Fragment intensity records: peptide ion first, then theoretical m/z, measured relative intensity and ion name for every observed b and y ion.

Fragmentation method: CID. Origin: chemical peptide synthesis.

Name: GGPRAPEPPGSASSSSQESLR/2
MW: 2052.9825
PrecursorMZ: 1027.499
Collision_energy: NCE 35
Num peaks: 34
368.204 70 b4
375.235 40 y3
439.241 30 b5
536.294 30 b6
598.281 10 y12^2+
632.336 20 y5
646.807 30 y13^2+
665.337 909 b7
695.334 100 y14^2+
719.368 20 y6
775.863 20 b17^2+
806.400 30 y7
840.385 30 b18^2+
843.900 20 y17^2+
859.442 20 b9
893.432 30 y8
916.464 20 b10
921.951 50 y18^2+
970.477 30 y19^2+
980.464 50 y9
998.988 10 y20^2+
1003.496 60 b11
1051.501 20 y10
1074.533 10 b12
1138.533 20 y11
1161.565 20 b13
1195.555 80 y12
1248.597 10 b14
1292.608 20 y13
1389.661 999 y14
1615.756 130 y16
1679.762 60 b18
1686.793 40 y17
1879.878 20 b20

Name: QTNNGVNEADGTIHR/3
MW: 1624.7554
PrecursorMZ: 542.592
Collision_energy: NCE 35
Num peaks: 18
292.169 100 y5^2+
312.178 25 y2
349.683 50 y6^2+
385.201 50 y7^2+
425.262 25 y3
449.723 75 y8^2+
506.744 524 y9^2+
515.221 999 b5
526.310 200 y4
556.278 50 y10^2+
583.331 50 y5
584.789 250 y11^2+
641.810 50 y12^2+
698.358 175 y6
698.832 125 y13^2+
728.332 25 b7
749.356 25 y14^2+
769.395 50 y7

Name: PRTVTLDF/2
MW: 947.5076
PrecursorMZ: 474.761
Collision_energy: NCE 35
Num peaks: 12
166.086 210 y1
254.161 40 b2
281.113 340 y2
334.708 20 b6^2+
392.222 999 b7^2+
394.197 40 y3
454.277 130 b4
495.245 40 y4
555.325 110 b5
668.409 480 b6
695.361 20 y6
783.436 500 b7

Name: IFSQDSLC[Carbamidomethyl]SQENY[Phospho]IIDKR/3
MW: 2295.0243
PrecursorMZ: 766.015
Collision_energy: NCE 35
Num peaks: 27
261.160 50 b2
303.214 40 y2
348.192 20 b3
418.241 20 y3
444.223 10 y6^2+
476.250 10 b4
501.244 10 y7^2+
531.325 20 y4
565.766 10 y8^2+
591.277 40 b5
629.795 30 y9^2+
644.409 20 y5
673.311 260 y10^2+
678.309 50 b6
753.326 220 y11^2+
791.393 20 b7
809.868 60 y12^2+
853.384 140 y13^2+
887.439 20 y6
910.898 210 y14^2+
951.424 30 b8
974.927 30 y15^2+
1001.482 30 y7
1018.443 999 y16^2+
1038.456 20 b9
1061.464 20 b17^2+
1091.977 70 y17^2+

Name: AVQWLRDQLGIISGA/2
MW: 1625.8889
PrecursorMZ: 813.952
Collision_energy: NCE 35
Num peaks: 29
234.108 10 y3
299.171 10 b3
347.193 270 y4
460.277 20 y5
485.251 20 b4
499.264 20 b8^2+
517.298 120 y6
555.806 40 b9^2+
584.317 200 b10^2+
598.335 50 b5
630.382 100 y7
640.859 729 b11^2+
697.401 490 b12^2+
728.899 60 y13^2+
740.917 569 b13^2+
754.436 110 b6
758.441 20 y8
769.428 140 b14^2+
778.433 10 y14^2+
869.463 40 b7
873.468 50 y9
997.521 160 b8
1029.569 110 y10
1110.605 480 b9
1142.653 50 y11
1167.627 160 b10
1280.711 999 b11
1328.732 40 y12
1393.795 130 b12

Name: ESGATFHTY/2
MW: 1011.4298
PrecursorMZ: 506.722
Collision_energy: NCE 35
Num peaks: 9
182.081 64 y1
283.129 64 y2
398.685 42 y7^2+
416.185 85 b8^2+
420.188 191 y3
567.256 638 y4
668.304 999 y5
739.341 21 y6
796.362 85 y7

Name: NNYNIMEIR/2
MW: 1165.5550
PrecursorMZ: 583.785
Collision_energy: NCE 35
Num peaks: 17
175.119 120 y1
229.093 340 b2
288.203 310 y2
392.156 480 b3
417.246 460 y3
469.742 40 y7^2+
506.199 180 b4
526.763 140 y8^2+
548.286 999 y4
619.283 390 b5
661.370 340 y5
750.324 130 b6
775.413 979 y6
879.367 100 b7
938.476 949 y7
992.451 100 b8
1052.519 10 y8

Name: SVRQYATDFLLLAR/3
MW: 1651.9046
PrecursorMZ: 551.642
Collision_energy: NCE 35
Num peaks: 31
175.119 50 y1
236.666 10 y4^2+
246.156 320 y2
293.208 40 y5^2+
343.209 20 b3
353.188 60 b6^2+
359.240 729 y3
366.742 60 y6^2+
403.711 80 b7^2+
424.255 20 y7^2+
461.225 220 b8^2+
471.267 20 b4
472.324 999 y4
474.779 70 y8^2+
534.759 320 b9^2+
585.408 400 y5
591.301 829 b10^2+
591.830 110 y10^2+
634.331 120 b5
647.843 719 b11^2+
704.385 599 b12^2+
705.368 220 b6
732.477 190 y6
733.909 80 y12^2+
739.904 180 b13^2+
806.416 40 b7
847.504 80 y7
921.442 60 b8
948.551 60 y8
1068.511 60 b9
1181.595 20 b10

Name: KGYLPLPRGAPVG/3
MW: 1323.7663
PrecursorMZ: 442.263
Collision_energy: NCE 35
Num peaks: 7
272.160 10 y3
280.166 10 b5^2+
383.732 10 y8^2+
527.314 270 b10^2+
575.840 80 b11^2+
625.374 999 b12^2+
653.373 20 y7

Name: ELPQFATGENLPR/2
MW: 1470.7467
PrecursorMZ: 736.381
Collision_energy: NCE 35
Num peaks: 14
272.172 70 y2
385.256 20 y3
499.299 30 y4
615.314 999 b5
628.341 20 y5
685.363 100 y6
686.351 50 b6
786.410 110 y7
787.398 50 b7
857.448 90 y8
973.463 10 b9
1004.516 70 y9
1200.589 60 b11
1229.627 20 y11

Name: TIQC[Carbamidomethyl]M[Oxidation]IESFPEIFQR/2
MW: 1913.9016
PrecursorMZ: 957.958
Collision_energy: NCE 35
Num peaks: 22
303.178 20 y2
450.246 250 y3
563.330 90 y4
650.264 20 b5
692.373 20 y5
763.348 60 b6
786.863 40 y12^2+
789.425 999 y6
850.892 230 y13^2+
892.390 100 b7
936.494 210 y7
979.422 90 b8
1023.526 280 y8
1126.491 310 b9
1152.568 210 y9
1265.652 90 y10
1352.586 40 b11
1412.688 30 y11
1465.670 200 b12
1572.719 60 y12
1612.739 40 b13
1740.797 40 b14

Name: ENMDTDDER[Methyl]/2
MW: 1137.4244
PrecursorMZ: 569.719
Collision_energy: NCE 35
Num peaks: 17
189.135 100 y1
244.093 90 b2
318.177 280 y2
375.133 50 b3
382.656 10 y6^2+
433.204 300 y3
448.177 290 y7^2+
490.160 60 b4
505.198 50 y8^2+
548.231 999 y4
591.208 20 b5
649.279 799 y5
706.235 20 b6
764.306 899 y6
821.262 130 b7
895.346 290 y7
950.304 40 b8

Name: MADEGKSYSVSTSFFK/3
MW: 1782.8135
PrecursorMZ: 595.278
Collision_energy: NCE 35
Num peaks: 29
203.085 60 b2
294.181 10 y2
318.112 40 b3
358.684 50 y6^2+
408.219 40 y7^2+
441.250 40 y3
447.154 40 b4
451.735 20 y8^2+
485.203 60 b9^2+
504.176 20 b5
528.282 100 y4
534.737 80 b10^2+
578.253 90 b11^2+
629.329 150 y5
632.271 20 b6
640.830 10 y11^2+
669.340 120 y12^2+
716.361 529 y6
719.303 20 b7
733.862 130 y13^2+
791.375 999 y14^2+
815.430 90 y7
819.361 20 b15^2+
826.894 549 y15^2+
882.366 50 b8
902.462 80 y8
969.398 90 b9
1068.467 40 b10
1152.557 10 y10